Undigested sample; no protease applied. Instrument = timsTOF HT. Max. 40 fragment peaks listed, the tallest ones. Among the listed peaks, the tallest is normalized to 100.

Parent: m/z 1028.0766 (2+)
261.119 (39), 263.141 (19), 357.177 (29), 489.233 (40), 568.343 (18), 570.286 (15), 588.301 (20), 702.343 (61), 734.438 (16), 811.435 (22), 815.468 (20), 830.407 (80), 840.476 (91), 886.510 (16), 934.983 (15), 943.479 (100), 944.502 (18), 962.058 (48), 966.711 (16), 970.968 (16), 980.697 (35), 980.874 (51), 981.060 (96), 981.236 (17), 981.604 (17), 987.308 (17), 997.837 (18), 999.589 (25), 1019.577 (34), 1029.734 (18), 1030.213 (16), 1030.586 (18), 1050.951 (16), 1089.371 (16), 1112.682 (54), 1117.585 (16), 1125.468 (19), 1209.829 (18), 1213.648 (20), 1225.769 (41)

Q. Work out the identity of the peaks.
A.
261.119	y2
489.233	y4
588.301	y5
702.343	y6
830.407	y7
943.479	y8
840.476	y15^2
263.141	b2
815.468	b7
886.510	b8
999.589	b9
1112.682	b10
1225.769	b11
734.438	b13^2
962.058	b17^2
357.177	y3-17
570.286	y5-18
981.604	b9-18
1019.577	precursor-17^2

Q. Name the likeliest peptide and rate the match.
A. VYIPSRVALILQNVDLQN, probability 90%